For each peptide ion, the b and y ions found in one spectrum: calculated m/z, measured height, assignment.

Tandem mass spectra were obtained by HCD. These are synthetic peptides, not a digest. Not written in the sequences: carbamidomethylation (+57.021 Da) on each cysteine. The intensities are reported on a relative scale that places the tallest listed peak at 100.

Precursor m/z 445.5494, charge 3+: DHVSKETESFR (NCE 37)
983.479 <5>(y8) 896.447 <3>(y7) 768.352 <31>(y6) 639.310 <47>(y5) 567.289 <1>(b5) 541.777 <1>(y9²⁺) 538.262 <30>(y4) 492.243 <4>(y8²⁺)
448.727 <3>(y7²⁺) 439.194 <7>(b4) 409.219 <50>(y3) 352.162 <27>(b3) 348.669 <2>(b6²⁺) 322.187 <10>(y2) 253.093 <100>(b2) 175.119 <24>(y1)

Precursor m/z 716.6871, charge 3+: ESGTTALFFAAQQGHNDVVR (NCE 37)
1488.734 <16>(y13) 1341.666 <33>(y12) 1194.597 <48>(y11) 1123.560 <56>(y10) 1052.523 <44>(y9) 924.465 <57>(y8) 887.455 <3>(y16²⁺) 836.931 <4>(y15²⁺)
801.413 <6>(y14²⁺) 796.406 <100>(y7) 744.871 <23>(y13²⁺) 739.385 <31>(y6) 671.337 <32>(y12²⁺) 660.320 <4>(b7) 602.326 <36>(y5) 597.802 <34>(y11²⁺)
562.284 <33>(y10²⁺) 547.236 <3>(b6) 526.765 <7>(y9²⁺) 488.283 <19>(y4) 462.736 <6>(y8²⁺) 398.707 <5>(y7²⁺) 375.151 <3>(b4) 373.256 <53>(y3)
370.196 <7>(y6²⁺) 274.187 <16>(y2) 274.103 <4>(b3) 217.082 <14>(b2) 175.119 <42>(y1)

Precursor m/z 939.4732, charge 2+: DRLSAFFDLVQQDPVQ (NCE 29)
1731.870 <10>(b15) 1535.749 <100>(b13) 1420.722 <32>(b12) 1292.663 <33>(b11) 1164.605 <73>(b10) 1065.536 <32>(b9) 952.452 <36>(b8) 926.494 <1>(y8)
837.425 <16>(b7) 816.904 <4>(b14²⁺) 813.410 <4>(y7) 768.378 <7>(b13²⁺) 714.342 <13>(y6) 710.865 <3>(b12²⁺) 690.357 <15>(b6) 646.835 <1>(b11²⁺)
586.283 <9>(y5) 582.806 <4>(b10²⁺) 543.289 <10>(b5) 533.272 <6>(b9²⁺) 476.730 <2>(b8²⁺) 472.251 <4>(b4) 458.225 <21>(y4) 385.219 <3>(b3)
343.198 <82>(y3) 272.135 <3>(b2) 246.145 <11>(y2) 147.076 <41>(y1)

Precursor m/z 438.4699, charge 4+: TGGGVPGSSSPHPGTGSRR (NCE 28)
730.395 <6>(y7) 690.342 <41>(y14²⁺) 641.816 <68>(y13²⁺) 613.305 <27>(y12²⁺) 613.294 <27>(b8) 569.789 <13>(y11²⁺) 526.273 <10>(y10²⁺) 493.587 <1>(y15³⁺)
482.757 <21>(y9²⁺) 460.564 <100>(y14³⁺) 434.231 <4>(y8²⁺) 428.213 <1>(y13³⁺) 409.206 <1>(y12³⁺) 380.195 <1>(y11³⁺) 372.188 <13>(b5) 365.701 <23>(y7²⁺)
351.185 <1>(y10³⁺) 322.174 <2>(y9³⁺) 289.823 <1>(y8³⁺) 273.119 <19>(b4) 216.098 <4>(b3) 175.119 <6>(y1) 159.076 <10>(b2)